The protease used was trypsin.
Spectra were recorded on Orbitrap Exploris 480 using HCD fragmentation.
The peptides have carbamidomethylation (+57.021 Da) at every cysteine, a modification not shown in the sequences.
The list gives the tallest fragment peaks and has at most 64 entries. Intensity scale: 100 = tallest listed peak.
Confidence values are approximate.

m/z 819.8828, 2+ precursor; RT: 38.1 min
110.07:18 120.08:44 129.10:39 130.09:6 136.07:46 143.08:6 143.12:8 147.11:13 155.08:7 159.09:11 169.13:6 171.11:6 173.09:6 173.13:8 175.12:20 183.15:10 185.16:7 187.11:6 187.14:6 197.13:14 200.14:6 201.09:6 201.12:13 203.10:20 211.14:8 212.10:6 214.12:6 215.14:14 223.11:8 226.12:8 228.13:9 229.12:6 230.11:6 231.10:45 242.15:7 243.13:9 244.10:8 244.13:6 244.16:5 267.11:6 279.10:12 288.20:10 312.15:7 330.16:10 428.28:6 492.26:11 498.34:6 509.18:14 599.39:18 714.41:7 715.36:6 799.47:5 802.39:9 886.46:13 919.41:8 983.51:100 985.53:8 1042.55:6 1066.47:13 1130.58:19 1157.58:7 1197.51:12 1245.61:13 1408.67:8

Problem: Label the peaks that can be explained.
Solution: 175.12: y1 | 288.20: y2 | 498.34: y4 | 599.39: y5 | 714.41: y6 | 886.46: y8 | 983.51: y9 | 492.26: y9++ | 1130.58: y10 | 1245.61: y11 | 1408.67: y12 | 231.10: b2 | 509.18: b4 | 203.10: a2 | 155.08: int(PG) | 183.15: int(PI-CO) | 211.14: int(PI) | 279.10: int(YD) | 120.08: immonium F | 136.07: immonium Y

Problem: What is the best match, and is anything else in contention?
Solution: {"TEYDFPGDDTPIIR": 0.99}

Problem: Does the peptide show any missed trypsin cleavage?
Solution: There are none.

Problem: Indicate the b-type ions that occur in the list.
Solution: b2 and b4.